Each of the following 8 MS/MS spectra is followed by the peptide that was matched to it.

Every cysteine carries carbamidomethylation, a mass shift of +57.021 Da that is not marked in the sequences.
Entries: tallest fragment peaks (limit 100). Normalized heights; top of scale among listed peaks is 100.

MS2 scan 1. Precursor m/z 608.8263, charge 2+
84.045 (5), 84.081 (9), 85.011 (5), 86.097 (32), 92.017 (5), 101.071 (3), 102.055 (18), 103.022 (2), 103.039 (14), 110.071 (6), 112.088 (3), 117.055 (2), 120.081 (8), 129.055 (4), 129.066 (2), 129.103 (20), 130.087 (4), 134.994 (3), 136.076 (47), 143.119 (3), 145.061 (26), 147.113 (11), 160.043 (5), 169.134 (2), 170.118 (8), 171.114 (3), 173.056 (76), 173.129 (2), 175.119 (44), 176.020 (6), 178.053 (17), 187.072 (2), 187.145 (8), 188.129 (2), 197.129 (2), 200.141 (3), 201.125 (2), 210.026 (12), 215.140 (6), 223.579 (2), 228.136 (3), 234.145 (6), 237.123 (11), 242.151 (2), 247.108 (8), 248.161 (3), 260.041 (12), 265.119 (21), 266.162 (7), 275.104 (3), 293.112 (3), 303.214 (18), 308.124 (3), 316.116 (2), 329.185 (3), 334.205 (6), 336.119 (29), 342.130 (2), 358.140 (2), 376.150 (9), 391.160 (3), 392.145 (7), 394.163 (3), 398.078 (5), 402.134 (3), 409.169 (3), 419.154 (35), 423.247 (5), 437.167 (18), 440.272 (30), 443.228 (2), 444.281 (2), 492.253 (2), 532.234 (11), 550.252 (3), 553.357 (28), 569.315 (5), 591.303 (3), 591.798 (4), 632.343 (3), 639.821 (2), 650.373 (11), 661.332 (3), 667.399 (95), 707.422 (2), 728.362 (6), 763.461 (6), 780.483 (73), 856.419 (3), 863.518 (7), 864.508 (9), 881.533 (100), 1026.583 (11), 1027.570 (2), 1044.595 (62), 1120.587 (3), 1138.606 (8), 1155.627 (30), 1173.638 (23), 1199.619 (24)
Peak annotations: y(1)+ = 175.119; y(2)+ = 303.214; y(3)+ = 440.272; y(4)+ = 553.357; y(5)+ = 667.399; y(5)++ = 334.205; y(6)+ = 780.483; y(7)+ = 881.533; y(8)+ = 1044.595; b(1)+ = 173.056; b(2)+ = 336.119; b(3)+ = 437.167; b(4)+ = 550.252; y(3)-NH3+ = 423.247; y(5)-NH3+ = 650.373; y(6)-NH3+ = 763.461; y(7)-H2O+ = 863.518; y(7)-NH3+ = 864.508; y(8)-H2O+ = 1026.583; y(8)-NH3+ = 1027.570; b(3)-H2O+ = 419.154; a(1)+ = 145.061; a(2)+ = 308.124; a(3)+ = 409.169; TI-CO internal = 187.145; TI-H2O internal = 197.129; IN-CO internal = 200.141; TI internal = 215.140; IN internal = 228.136; YT-CO internal = 237.123; YT-H2O internal = 247.108; YT internal = 265.119; HK internal = 266.162; TIN internal = 329.185; Imm-E-H2O = 84.045; Imm-K-NH3 = 84.081; Imm-L/I = 86.097; Imm-E = 102.055; Imm-H = 110.071; Imm-R-NH3 = 112.088; Imm-Y = 136.076
ID: [+43.0058]-EYTINLHKR
Probability: 90%
Close rivals: none
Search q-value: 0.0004

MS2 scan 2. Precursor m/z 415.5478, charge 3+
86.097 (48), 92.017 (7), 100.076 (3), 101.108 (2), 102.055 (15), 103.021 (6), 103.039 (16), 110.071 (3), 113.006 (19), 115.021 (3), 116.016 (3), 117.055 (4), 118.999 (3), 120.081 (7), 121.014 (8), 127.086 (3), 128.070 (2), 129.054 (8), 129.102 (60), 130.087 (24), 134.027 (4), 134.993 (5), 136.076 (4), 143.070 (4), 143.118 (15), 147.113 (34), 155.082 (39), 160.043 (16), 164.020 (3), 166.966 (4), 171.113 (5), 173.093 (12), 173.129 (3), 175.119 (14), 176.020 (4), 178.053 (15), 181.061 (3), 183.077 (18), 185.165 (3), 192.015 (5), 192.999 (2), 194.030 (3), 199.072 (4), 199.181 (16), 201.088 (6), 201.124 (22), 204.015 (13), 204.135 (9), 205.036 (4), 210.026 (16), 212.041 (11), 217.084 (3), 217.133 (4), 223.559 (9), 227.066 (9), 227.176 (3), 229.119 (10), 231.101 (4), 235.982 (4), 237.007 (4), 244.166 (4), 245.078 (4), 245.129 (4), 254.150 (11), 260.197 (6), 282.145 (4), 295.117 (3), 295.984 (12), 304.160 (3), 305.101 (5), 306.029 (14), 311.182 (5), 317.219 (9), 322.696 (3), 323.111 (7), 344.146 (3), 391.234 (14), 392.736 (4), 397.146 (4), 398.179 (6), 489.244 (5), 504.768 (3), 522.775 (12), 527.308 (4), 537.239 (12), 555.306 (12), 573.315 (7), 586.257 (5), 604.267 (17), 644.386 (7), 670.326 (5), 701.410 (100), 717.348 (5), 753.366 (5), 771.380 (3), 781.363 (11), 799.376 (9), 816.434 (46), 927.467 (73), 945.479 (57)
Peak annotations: y(1)+ = 147.113; y(3)+ = 391.234; y(5)+ = 644.386; y(5)++ = 322.696; y(6)+ = 701.410; y(7)+ = 816.434; y(8)+ = 945.479; y(9)++ = 522.775; b(2)+ = 201.088; y(1)-H2O+ = 129.102; y(1)-NH3+ = 130.087; y(8)-H2O+ = 927.467; b(2)-H2O+ = 183.077; b(3)-H2O+ = 282.145; a(1)+ = 102.055; a(2)+ = 173.093; GPR internal = 311.182; VED internal = 344.146; Imm-K = 101.108; Imm-F = 120.081
ID: EAVEDGPRPFK
Probability: 99%
Close rivals: none
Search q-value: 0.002
From protein: Large ribosomal subunit protein uL18 (RPL5, P26321)

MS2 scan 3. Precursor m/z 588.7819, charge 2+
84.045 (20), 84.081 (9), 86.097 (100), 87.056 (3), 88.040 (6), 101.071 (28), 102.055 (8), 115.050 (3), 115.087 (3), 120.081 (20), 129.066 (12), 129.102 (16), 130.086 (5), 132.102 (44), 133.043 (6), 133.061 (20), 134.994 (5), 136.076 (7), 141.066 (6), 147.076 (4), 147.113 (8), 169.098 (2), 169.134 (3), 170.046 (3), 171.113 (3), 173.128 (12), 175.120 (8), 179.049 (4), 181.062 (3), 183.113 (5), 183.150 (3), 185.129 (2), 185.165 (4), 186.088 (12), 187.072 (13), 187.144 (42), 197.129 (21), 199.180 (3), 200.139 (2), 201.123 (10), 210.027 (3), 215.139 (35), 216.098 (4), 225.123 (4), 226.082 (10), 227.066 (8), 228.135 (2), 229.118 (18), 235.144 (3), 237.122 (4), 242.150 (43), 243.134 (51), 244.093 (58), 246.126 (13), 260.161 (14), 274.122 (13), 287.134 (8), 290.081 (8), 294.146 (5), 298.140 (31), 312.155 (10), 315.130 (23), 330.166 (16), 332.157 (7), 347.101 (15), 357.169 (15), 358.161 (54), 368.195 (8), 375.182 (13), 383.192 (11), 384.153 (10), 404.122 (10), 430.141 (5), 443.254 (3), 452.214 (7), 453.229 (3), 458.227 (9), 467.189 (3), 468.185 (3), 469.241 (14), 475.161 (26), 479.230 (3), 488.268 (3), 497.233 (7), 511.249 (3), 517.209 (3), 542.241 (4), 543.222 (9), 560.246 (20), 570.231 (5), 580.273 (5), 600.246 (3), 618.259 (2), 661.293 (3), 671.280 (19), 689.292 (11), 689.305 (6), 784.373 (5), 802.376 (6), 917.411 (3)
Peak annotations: y(1)+ = 132.102; y(2)+ = 260.161; y(4)+ = 488.268; b(2)+ = 129.066; b(3)+ = 186.088; b(4)+ = 315.130; b(5)+ = 475.161; b(7)+ = 689.292; b(8)+ = 802.376; b(9)+ = 917.411; y(2)-H2O+ = 242.150; y(2)-NH3+ = 243.134; y(3)-NH3+ = 358.161; b(6)-H2O+ = 570.231; b(7)-H2O+ = 671.280; b(8)-H2O+ = 784.373; a(2)+ = 101.071; a(4)+ = 287.134; a(7)+ = 661.293; precursor-NH3++ = 580.273; GGE-H2O internal = 226.082; GGE internal = 244.093; TLD-H2O internal = 312.155; TLD internal = 330.166; GEC internal = 347.101; GGEC internal = 404.122; ITLD internal = 443.254; TLDQ internal = 458.227; Imm-E-H2O = 84.045; Imm-L/I = 86.097; Imm-D = 88.040; Imm-E = 102.055; Imm-C(cam) = 133.043
ID: AGGECITLDQL
Probability: 99%
Close rivals: none
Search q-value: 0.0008
From protein: Large ribosomal subunit protein eL18B (RPL18B, P0CX50)

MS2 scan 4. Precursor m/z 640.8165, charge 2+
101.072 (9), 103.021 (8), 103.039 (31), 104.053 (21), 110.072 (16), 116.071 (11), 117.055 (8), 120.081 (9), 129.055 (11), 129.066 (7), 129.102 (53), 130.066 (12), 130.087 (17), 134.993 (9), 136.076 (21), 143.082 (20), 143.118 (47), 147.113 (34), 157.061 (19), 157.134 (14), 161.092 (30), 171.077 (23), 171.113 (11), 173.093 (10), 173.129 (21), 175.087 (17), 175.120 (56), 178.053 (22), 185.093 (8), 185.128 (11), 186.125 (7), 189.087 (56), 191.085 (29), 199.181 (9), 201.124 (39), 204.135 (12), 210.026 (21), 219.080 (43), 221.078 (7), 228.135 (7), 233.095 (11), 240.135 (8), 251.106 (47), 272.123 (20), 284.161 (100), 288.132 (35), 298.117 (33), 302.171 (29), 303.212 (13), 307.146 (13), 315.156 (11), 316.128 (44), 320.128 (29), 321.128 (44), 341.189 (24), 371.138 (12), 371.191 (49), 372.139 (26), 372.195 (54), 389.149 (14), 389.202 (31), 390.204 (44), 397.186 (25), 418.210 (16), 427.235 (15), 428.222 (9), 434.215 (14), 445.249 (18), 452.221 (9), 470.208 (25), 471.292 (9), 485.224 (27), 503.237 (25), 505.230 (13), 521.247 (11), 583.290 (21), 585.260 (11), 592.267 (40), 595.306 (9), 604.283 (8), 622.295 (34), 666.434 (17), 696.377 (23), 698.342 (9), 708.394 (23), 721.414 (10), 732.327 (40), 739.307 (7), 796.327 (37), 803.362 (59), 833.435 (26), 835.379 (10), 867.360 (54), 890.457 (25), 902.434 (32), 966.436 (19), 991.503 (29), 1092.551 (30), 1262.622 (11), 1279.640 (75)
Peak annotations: y(2)+ = 307.146; y(3)+ = 470.208; y(4)+ = 583.290; y(5)+ = 696.377; y(6)+ = 833.435; y(7)+ = 890.457; y(8)+ = 991.503; y(9)+ = 1092.551; b(2)+ = 189.087; b(6)+ = 585.260; b(7)+ = 698.342; b(2)-H2O+ = 171.077; b(3)-H2O+ = 272.123; a(2)+ = 161.092; Imm-H = 110.072; Imm-Y = 136.076
ID: STTTGHLIYKC
Probability: 99%
Close rivals: none
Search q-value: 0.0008
From protein: Elongation factor 1-alpha (TEF1, P02994)

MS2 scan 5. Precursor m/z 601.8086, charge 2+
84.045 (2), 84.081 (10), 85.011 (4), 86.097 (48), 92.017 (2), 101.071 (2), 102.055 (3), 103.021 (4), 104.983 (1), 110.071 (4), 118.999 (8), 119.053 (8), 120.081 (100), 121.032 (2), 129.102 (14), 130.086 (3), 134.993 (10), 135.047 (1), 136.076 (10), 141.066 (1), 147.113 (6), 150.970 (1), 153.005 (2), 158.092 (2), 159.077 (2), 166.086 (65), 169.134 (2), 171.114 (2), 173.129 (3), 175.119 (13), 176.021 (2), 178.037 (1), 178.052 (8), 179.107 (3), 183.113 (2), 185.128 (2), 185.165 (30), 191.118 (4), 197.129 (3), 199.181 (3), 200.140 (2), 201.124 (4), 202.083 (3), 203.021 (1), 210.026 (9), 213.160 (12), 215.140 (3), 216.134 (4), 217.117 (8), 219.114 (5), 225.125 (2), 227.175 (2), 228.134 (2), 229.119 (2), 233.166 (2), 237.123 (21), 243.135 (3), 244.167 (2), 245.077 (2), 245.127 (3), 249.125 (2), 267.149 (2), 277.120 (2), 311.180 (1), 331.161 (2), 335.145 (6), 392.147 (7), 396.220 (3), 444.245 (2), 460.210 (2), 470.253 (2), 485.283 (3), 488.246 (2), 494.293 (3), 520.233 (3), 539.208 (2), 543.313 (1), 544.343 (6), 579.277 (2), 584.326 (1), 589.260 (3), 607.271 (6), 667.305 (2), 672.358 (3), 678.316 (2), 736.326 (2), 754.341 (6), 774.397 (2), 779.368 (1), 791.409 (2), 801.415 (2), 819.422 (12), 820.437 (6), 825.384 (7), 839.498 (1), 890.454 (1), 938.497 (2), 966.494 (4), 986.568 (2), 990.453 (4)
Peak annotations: y(1)+ = 166.086; y(2)+ = 237.123; y(8)+ = 990.453; b(2)+ = 213.160; b(5)+ = 543.313; b(6)+ = 672.358; b(7)+ = 819.422; b(8)+ = 966.494; y(2)-H2O+ = 219.114; b(7)-H2O+ = 801.415; a(2)+ = 185.165; a(8)+ = 938.497; LS-CO internal = 173.129; LS-H2O internal = 183.113; LS internal = 201.124; SK internal = 216.134; DE internal = 245.077; EF-CO internal = 249.125; EF internal = 277.120; SKD internal = 331.161; DEF internal = 392.147; LSKD internal = 444.245; Imm-E-H2O = 84.045; Imm-K-NH3 = 84.081; Imm-L/I = 86.097; Imm-E = 102.055; Imm-F = 120.081
ID: VLSKDEFFAF
Probability: 99%
Close rivals: none
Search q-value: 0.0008
From protein: Tryptophan synthase (TRP5, P00931)

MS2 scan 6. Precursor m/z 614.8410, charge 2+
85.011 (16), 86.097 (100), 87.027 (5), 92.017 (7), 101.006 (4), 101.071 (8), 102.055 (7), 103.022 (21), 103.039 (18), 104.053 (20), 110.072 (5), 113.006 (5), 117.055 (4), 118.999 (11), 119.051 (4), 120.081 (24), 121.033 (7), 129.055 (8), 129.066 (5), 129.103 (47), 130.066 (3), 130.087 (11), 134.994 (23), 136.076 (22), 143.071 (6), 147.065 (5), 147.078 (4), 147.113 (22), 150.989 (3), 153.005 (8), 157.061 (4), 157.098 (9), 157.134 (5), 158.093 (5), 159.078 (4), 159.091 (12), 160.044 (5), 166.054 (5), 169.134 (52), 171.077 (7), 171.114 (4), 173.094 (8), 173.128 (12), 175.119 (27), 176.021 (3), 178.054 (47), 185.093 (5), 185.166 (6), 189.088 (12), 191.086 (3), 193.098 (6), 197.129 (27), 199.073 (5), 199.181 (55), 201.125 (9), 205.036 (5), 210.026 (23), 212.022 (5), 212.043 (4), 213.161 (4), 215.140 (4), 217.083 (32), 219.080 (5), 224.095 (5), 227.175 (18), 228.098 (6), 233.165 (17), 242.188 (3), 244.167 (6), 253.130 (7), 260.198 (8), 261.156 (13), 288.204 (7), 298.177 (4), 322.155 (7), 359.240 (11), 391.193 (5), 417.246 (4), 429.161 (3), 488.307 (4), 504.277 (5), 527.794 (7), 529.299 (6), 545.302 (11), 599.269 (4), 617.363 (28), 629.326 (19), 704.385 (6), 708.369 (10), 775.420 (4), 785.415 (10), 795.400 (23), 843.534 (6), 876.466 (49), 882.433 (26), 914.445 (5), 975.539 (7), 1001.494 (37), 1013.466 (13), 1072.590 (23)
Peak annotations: y(1)+ = 147.113; y(2)+ = 260.198; y(4)+ = 488.307; y(6)+ = 704.385; y(7)+ = 775.420; y(8)+ = 876.466; y(9)+ = 975.539; y(10)+ = 1072.590; b(2)+ = 157.098; y(1)-NH3+ = 130.087; y(2)-H2O+ = 242.188; y(10)-H2O++ = 527.794; a(2)+ = 129.103; PVT internal = 298.177; Imm-L/I = 86.097; Imm-E = 102.055
ID: GVPVTATDVEIK
Probability: 95%
Close rivals: none
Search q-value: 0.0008
From protein: Mitochondrial protein import protein MAS5 (YDJ1, P25491)

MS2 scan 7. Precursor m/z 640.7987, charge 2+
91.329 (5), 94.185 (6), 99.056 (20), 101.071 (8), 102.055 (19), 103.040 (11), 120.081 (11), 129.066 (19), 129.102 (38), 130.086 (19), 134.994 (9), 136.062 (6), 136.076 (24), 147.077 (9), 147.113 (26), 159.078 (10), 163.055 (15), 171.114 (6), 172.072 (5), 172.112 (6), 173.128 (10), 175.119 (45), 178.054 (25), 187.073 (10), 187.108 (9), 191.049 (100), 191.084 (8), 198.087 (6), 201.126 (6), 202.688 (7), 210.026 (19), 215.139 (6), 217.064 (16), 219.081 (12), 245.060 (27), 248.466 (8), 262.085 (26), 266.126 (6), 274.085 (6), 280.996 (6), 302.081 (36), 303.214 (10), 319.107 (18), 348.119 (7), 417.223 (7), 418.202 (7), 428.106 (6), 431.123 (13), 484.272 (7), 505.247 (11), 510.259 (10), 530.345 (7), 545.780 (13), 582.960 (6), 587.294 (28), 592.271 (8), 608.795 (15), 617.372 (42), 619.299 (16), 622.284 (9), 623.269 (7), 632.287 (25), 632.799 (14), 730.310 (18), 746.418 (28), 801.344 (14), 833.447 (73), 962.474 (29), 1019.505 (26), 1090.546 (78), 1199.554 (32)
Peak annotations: y(1)+ = 147.113; y(2)+ = 303.214; y(4)+ = 530.345; y(5)+ = 617.372; y(6)+ = 746.418; y(7)+ = 833.447; y(7)++ = 417.223; y(9)+ = 1019.505; y(9)++ = 510.259; y(10)+ = 1090.546; y(10)++ = 545.780; b(1)+ = 191.049; b(2)+ = 262.085; b(3)+ = 319.107; y(1)-H2O+ = 129.102; y(1)-NH3+ = 130.086; b(2)-CH4SO+ = 198.087; a(1)+ = 163.055; precursor-CH4SO++ = 608.795; precursor-NH3++ = 632.287; AG-CO internal = 101.071; AG internal = 129.066; GE-CO internal = 159.078; GE internal = 187.073; Imm-E = 102.055
ID: [+43.0058]-M[+15.9949]AGESESNLRK
Probability: 90%
Close rivals: none
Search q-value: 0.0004
From protein: Cell division control protein 48 (CDC48, P25694)

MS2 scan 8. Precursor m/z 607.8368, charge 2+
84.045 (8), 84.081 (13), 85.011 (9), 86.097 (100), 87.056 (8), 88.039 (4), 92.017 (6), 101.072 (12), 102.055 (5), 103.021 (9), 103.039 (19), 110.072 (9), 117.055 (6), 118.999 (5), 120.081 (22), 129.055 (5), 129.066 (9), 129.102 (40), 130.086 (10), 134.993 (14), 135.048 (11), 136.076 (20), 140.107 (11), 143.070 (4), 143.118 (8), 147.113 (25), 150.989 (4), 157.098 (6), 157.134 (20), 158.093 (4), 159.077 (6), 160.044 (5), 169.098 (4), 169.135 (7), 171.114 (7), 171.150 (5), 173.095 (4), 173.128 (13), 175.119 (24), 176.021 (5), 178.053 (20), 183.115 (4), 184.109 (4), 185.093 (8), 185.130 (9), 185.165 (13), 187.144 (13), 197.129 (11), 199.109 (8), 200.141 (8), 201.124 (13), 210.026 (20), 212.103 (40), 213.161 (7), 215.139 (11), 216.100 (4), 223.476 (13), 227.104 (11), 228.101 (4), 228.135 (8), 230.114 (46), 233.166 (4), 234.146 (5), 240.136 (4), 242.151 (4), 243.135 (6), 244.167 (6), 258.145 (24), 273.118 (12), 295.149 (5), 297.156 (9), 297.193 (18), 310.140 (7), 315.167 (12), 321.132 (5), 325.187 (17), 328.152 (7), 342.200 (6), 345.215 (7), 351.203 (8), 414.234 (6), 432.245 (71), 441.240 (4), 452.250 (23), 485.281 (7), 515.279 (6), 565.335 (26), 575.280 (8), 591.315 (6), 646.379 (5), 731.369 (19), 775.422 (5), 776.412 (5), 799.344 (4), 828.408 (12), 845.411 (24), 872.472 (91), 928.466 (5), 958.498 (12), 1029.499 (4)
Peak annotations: y(1)+ = 147.113; y(2)+ = 234.146; y(4)+ = 432.245; y(6)+ = 646.379; y(7)+ = 775.422; y(8)+ = 872.472; b(2)+ = 129.066; b(3)+ = 230.114; y(1)-H2O+ = 129.102; y(1)-NH3+ = 130.086; y(4)-H2O+ = 414.234; b(3)-H2O+ = 212.103; b(4)-H2O+ = 325.187; a(2)+ = 101.072; PET-H2O internal = 310.140; PET internal = 328.152; Imm-E-H2O = 84.045; Imm-K-NH3 = 84.081; Imm-L/I = 86.097; Imm-E = 102.055
ID: GATLPETIPTSK
Probability: 99%
Close rivals: none
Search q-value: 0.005
From protein: Increased sodium tolerance protein 2 (IST2, P38250)

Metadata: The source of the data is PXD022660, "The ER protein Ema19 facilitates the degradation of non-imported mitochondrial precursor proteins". Organisms in this study: Chlamydomonas reinhardtii and Saccharomyces cerevisiae. Proteolysis was carried out with trypsin. The instrument in this experiment was Q Exactive HF. Fragment peaks have been charge-reduced to 1+ wherever their charge could be determined.